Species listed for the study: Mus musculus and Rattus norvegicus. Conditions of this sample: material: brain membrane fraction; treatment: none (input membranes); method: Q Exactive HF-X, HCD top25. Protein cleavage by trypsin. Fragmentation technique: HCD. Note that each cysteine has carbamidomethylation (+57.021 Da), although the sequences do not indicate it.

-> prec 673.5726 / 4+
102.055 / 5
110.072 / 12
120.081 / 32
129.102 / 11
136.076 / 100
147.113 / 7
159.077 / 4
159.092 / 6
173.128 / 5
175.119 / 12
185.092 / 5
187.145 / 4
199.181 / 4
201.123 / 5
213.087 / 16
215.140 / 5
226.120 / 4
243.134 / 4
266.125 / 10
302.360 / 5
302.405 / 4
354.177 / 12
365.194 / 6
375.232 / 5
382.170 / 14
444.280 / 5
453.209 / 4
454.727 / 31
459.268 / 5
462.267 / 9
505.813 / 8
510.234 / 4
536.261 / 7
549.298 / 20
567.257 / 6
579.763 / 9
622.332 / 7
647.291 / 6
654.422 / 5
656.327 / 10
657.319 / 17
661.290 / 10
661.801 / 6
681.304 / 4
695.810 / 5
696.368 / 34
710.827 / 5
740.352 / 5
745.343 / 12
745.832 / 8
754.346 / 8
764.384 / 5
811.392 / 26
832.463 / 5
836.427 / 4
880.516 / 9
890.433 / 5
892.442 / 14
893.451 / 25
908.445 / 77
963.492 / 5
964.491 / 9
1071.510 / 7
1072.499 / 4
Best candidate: HQVSDNKDSFYVSLYPDFSSLSR
Conf.: 99%
PTMs: none | Molecular formula: C120H175N31O40 | Monoisotopic mass: 2690.2613 Da | Cleavages seen: 15 of 22 | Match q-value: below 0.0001 | Order taken from the database: H1-Q2, S4-D5, N6-F10, L21-S22
Annotation: [(110.072, "Imm-H"), (120.081, "Imm-F"), (136.076, "Imm-Y"), (173.128, "int. SL-CO"), (175.119, "y1"), (185.092, "int. PD-CO"), (201.123, "int. SL"), (213.087, "int. PD"), (266.125, "b2"), (365.194, "b3"), (375.232, "y3"), (454.727, "y8 2+"), (462.267, "y4"), (536.261, "y9 2+"), (549.298, "y5"), (567.257, "b5"), (579.763, "b10 2+"), (661.290, "b11 2+"), (661.801, "b11 2+ isotope"), (696.368, "y6"), (710.827, "b12 2+"), (745.343, "b13-H2O 2+"), (745.832, "b13-NH3 2+"), (754.346, "b13 2+"), (811.392, "y7"), (890.433, "y8-H2O"), (908.445, "y8"), (1071.510, "y9"), (1072.499, "y9 isotope")]